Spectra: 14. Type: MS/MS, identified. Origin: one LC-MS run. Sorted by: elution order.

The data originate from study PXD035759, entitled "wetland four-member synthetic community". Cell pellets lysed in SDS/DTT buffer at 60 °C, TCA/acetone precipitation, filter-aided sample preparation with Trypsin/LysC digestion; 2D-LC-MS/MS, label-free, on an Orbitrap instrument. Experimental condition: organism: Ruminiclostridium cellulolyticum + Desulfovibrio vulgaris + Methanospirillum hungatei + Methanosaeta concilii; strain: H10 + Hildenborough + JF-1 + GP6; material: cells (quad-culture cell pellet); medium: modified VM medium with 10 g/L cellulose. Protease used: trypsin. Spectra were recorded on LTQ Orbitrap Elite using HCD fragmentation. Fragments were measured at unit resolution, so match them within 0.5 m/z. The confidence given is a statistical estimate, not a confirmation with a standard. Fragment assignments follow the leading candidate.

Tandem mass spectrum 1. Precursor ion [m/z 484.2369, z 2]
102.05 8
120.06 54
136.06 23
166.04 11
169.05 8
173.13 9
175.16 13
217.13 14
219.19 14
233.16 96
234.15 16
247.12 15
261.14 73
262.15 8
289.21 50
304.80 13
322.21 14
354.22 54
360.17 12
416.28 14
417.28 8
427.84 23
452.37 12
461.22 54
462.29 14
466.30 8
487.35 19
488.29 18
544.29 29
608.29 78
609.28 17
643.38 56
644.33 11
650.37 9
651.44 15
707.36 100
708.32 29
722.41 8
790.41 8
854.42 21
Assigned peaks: 120.06 is immonium F; 175.16 is y1; 233.16 is a2; 261.14 is b2; 289.21 is y2; 304.80 is y5(2+); 354.22 is y6(2+); 360.17 is b3; 427.84 is y7(2+); 461.22 is y4; 462.29 is y4 13C; 608.29 is y5; 609.28 is y5 13C; 707.36 is y6; 708.32 is y6 13C; 854.42 is y7
Candidates, best first:
  LFVM[Oxidation]GDNR [0.99]

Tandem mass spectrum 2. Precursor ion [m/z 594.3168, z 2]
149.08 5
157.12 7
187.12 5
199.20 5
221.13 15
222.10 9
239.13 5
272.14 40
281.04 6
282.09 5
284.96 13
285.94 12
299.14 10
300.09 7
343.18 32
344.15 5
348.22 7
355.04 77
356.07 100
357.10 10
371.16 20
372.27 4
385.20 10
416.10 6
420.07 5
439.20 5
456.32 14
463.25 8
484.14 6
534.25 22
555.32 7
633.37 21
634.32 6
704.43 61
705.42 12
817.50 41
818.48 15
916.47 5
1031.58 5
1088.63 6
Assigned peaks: 157.12 is b2; 272.14 is b3; 343.18 is a4; 348.22 is y3; 371.16 is b4; 372.27 is b4 13C; 456.32 is a5; 463.25 is y4; 534.25 is y5; 555.32 is b6; 633.37 is y6; 634.32 is y6 13C; 704.43 is y7; 705.42 is y7 13C; 817.50 is y8; 818.48 is y8 13C; 916.47 is y9; 1031.58 is y10; 1088.63 is y11
Candidates, best first:
  VGDVIAVADNSK [0.99]

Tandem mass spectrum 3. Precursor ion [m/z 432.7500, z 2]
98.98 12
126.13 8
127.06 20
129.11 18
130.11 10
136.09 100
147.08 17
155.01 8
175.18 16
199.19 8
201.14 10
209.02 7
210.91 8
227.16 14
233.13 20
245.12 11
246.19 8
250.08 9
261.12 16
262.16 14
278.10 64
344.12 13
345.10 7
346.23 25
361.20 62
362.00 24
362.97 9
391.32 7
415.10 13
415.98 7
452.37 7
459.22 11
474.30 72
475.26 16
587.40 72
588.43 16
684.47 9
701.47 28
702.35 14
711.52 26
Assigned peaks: 175.18 is y1; 245.12 is y2-17; 250.08 is a2; 261.12 is b2-17; 262.16 is y2; 278.10 is b2; 361.20 is y3; 391.32 is b3; 474.30 is y4; 475.26 is y4 13C; 587.40 is y5; 588.43 is y5 13C; 701.47 is y6; 702.35 is y6 13C
Candidates, best first:
  YNILVSR [0.99]

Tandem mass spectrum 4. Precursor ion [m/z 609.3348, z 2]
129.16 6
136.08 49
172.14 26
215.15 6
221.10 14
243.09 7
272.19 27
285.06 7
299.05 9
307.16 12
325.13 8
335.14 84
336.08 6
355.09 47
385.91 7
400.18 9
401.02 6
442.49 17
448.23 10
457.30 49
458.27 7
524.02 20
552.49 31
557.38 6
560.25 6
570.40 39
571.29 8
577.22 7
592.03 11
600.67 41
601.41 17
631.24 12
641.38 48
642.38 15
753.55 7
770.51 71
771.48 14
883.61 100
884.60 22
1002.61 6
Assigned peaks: 136.08 is immonium Y; 172.14 is b2; 272.19 is y2; 307.16 is a3; 335.14 is b3; 385.91 is y7(2+); 400.18 is y3; 442.49 is y8(2+); 448.23 is b4; 457.30 is y4; 458.27 is y4 13C; 524.02 is y9(2+); 552.49 is y10(2+); 560.25 is b5-17; 570.40 is y5; 571.29 is y5 13C; 577.22 is b5; 600.67 is precursor-18(2+); 631.24 is b6-17; 641.38 is y6; 642.38 is y6 13C; 753.55 is y7-17; 770.51 is y7; 771.48 is y7 13C; 883.61 is y8; 884.60 is y8 13C
Candidates, best first:
  NGYLEALGKPR [0.99]

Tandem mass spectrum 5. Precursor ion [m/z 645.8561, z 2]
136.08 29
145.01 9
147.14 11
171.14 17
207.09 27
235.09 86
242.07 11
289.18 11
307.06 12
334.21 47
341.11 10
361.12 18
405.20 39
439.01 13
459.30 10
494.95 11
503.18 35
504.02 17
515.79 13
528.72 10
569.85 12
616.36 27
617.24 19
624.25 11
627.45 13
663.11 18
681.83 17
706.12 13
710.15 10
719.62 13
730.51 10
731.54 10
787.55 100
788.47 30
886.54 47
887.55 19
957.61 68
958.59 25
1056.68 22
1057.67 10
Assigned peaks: 147.14 is y1; 207.09 is a2; 235.09 is b2; 334.21 is b3; 361.12 is y3; 405.20 is b4; 528.72 is y11(2+); 616.36 is y6; 730.51 is y7; 787.55 is y8; 788.47 is y8 13C; 886.54 is y9; 887.55 is y9 13C; 957.61 is y10; 958.59 is y10 13C; 1056.68 is y11; 1057.67 is y11 13C
Candidates, best first:
  YAVAVGNPASLTK [0.99]

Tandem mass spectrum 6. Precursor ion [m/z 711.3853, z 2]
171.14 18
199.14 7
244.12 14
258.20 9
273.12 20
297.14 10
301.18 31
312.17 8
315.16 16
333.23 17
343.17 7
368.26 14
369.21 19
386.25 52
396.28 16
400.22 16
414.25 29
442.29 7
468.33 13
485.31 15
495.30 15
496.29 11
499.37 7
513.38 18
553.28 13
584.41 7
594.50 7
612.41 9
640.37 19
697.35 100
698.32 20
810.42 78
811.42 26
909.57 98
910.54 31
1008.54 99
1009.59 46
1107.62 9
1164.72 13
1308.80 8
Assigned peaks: 171.14 is b2; 258.20 is b3; 297.14 is b4-18; 315.16 is b4; 333.23 is y3; 386.25 is a5; 396.28 is b5-18; 414.25 is b5; 485.31 is a6; 495.30 is b6-18; 496.29 is y4; 513.38 is b6; 553.28 is y5; 584.41 is a7; 594.50 is b7-18; 612.41 is b7; 640.37 is y6; 697.35 is y7; 698.32 is y7 13C; 810.42 is y8; 811.42 is y8 13C; 909.57 is y9; 910.54 is y9 13C; 1008.54 is y10; 1009.59 is y10 13C; 1107.62 is y11; 1164.72 is y12; 1308.80 is y14
Candidates, best first:
  LGSGVVVLGSGYGEK [0.99]

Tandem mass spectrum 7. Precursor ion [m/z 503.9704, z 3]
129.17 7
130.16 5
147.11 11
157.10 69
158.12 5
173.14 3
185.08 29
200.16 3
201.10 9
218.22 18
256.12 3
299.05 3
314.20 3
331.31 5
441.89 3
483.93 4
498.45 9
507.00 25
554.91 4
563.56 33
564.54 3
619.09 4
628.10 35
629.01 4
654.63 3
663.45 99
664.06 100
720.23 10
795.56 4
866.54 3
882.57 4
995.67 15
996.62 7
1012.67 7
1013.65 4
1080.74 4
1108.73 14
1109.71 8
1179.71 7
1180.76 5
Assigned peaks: 129.17 is y1-18; 147.11 is y1; 157.10 is a2; 185.08 is b2; 200.16 is y2-18; 201.10 is y2-17; 218.22 is y2; 256.12 is b3; 314.20 is y3-17; 331.31 is y3; 507.00 is y9(2+); 563.56 is y10(2+); 619.09 is y11-18(2+); 628.10 is y11(2+); 663.45 is y12(2+); 720.23 is y13(2+); 995.67 is y9-17; 996.62 is y9-17 13C; 1012.67 is y9; 1013.65 is y9 13C; 1108.73 is y10-17; 1109.71 is y10-17 13C; 1179.71 is b11; 1180.76 is b11 13C
Candidates, best first:
  ALAELPSREVLIAK [0.99]

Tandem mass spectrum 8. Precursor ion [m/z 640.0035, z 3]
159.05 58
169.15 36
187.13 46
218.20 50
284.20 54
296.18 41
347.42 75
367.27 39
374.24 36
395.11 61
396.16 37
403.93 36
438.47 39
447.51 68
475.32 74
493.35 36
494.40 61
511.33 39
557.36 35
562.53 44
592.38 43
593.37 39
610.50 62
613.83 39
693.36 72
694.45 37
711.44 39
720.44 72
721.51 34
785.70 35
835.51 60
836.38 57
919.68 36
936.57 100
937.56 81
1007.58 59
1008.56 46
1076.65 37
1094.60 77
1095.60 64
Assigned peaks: 218.20 is y2; 374.24 is y4; 447.51 is b9-18(2+); 475.32 is y5; 493.35 is b5-18; 511.33 is b5; 592.38 is b6-18; 610.50 is b6; 711.44 is b7; 720.44 is y7; 721.51 is y7 13C; 835.51 is y8; 936.57 is y9; 1007.58 is y10; 1008.56 is y10 13C; 1094.60 is y11; 1095.60 is y11 13C
Candidates, best first:
  QSPVVVTLSATDNMTGVAK [0.99]

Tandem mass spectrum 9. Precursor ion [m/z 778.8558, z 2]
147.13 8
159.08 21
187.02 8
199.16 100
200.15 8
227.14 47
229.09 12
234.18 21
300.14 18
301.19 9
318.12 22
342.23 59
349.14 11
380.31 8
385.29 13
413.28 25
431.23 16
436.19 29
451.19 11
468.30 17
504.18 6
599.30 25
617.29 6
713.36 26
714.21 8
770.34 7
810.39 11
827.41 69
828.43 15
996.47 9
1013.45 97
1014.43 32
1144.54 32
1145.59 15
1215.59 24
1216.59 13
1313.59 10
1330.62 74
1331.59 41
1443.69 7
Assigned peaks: 147.13 is y1; 159.08 is immonium W; 199.16 is a2; 227.14 is b2; 234.18 is y2; 342.23 is b3; 349.14 is y3; 385.29 is a4; 413.28 is b4; 436.19 is y4; 599.30 is y5; 713.36 is y6; 714.21 is y6 13C; 810.39 is y7-17; 827.41 is y7; 828.43 is y7 13C; 996.47 is y8-17; 1013.45 is y8; 1014.43 is y8 13C; 1144.54 is y9; 1145.59 is y9 13C; 1215.59 is y10; 1216.59 is y10 13C; 1313.59 is y11-17; 1330.62 is y11; 1331.59 is y11 13C; 1443.69 is y12
Candidates, best first:
  LLDAMWNNYSDSK [0.99]

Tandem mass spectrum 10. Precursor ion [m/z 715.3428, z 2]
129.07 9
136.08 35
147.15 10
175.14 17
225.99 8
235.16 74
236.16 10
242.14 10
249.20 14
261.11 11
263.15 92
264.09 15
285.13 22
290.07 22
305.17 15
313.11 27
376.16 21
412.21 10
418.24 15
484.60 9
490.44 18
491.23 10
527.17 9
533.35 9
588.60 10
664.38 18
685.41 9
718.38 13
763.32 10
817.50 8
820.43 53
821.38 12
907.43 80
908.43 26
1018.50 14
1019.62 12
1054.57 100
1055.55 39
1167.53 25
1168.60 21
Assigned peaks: 136.08 is immonium Y; 175.14 is y1; 235.16 is a2; 263.15 is b2; 290.07 is y2; 376.16 is b3; 533.35 is y4; 664.38 is y5; 763.32 is y6; 820.43 is y7; 821.38 is y7 13C; 907.43 is y8; 908.43 is y8 13C; 1054.57 is y9; 1055.55 is y9 13C; 1167.53 is y10; 1168.60 is y10 13C
Candidates, best first:
  VYIFSGVMQDDR [0.99]

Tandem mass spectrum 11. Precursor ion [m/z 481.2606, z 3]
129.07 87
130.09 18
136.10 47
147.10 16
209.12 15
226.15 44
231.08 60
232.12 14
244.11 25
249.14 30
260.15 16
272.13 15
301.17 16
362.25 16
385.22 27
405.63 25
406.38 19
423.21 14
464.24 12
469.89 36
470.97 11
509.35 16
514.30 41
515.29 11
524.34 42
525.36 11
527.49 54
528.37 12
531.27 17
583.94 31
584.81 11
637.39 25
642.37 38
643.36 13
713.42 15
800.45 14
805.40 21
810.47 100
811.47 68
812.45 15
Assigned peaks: 129.07 is y1-18 or a1; 136.10 is immonium Y; 147.10 is y1; 244.11 is a2; 260.15 is y2; 272.13 is b2; 385.22 is b3; 423.21 is y3; 514.30 is b4; 515.29 is b4 13C; 524.34 is y4; 525.36 is y4 13C; 637.39 is y5; 642.37 is b5; 800.45 is y6; 805.40 is b6
Candidates, best first:
  RDIEQYITYLK [0.99]

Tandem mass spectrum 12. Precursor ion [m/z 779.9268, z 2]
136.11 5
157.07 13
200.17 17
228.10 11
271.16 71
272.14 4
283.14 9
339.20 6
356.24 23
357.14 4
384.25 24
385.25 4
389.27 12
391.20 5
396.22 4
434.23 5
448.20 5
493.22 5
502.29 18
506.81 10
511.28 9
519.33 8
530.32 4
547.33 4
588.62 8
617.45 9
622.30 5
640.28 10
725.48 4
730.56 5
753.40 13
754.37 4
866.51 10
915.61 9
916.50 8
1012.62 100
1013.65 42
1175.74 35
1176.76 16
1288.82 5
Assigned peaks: 136.11 is immonium Y; 157.07 is b2; 271.16 is b3; 356.24 is a4 or y3-17; 384.25 is b4; 385.25 is b4 13C; 502.29 is y4; 506.81 is y9(2+); 519.33 is a5; 530.32 is b5-17; 547.33 is b5; 588.62 is y10(2+); 617.45 is y5; 730.56 is y6; 915.61 is y8; 1012.62 is y9; 1013.65 is y9 13C; 1175.74 is y10; 1176.76 is y10 13C; 1288.82 is y11
Candidates, best first:
  GVNIYPGQIDEILK [0.99]

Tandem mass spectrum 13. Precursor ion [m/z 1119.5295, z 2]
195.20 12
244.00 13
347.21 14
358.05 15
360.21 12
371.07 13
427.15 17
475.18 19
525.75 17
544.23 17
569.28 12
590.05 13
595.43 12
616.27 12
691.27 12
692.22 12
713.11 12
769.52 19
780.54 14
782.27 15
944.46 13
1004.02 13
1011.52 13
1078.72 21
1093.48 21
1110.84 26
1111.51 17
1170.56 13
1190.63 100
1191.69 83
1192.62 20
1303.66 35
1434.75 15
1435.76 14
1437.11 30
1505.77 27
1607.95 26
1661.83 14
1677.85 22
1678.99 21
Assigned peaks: 347.21 is a3; 358.05 is b3-17; 360.21 is y3; 475.18 is y4; 544.23 is b5-17; 1093.48 is y9; 1110.84 is precursor-18(2+); 1190.63 is y10; 1191.69 is y10 13C; 1303.66 is y11; 1434.75 is y12; 1435.76 is y12 13C; 1505.77 is y13; 1677.85 is y15; 1678.99 is y15 13C
Candidates, best first:
  QM[Oxidation]VSVATAMIPFLENDDANR [0.90]

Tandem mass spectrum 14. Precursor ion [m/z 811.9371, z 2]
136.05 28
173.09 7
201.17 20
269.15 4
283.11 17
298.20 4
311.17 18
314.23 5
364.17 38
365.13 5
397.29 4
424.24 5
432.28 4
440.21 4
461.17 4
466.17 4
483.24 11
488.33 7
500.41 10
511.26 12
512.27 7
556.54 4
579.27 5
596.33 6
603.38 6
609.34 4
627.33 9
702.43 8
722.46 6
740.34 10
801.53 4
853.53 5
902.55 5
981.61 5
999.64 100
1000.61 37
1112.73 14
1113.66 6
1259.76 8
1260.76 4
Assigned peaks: 136.05 is immonium Y; 173.09 is a2; 201.17 is b2; 364.17 is b3; 365.13 is b3 13C; 483.24 is a4; 488.33 is y4; 500.41 is y9(2+); 511.26 is b4; 596.33 is a5; 603.38 is y5; 702.43 is y6; 801.53 is y7; 902.55 is y8; 981.61 is y9-18; 999.64 is y9; 1000.61 is y9 13C; 1112.73 is y10; 1113.66 is y10 13C; 1259.76 is y11; 1260.76 is y11 13C
Candidates, best first:
  AEYFLPTVVDDLIK [0.99]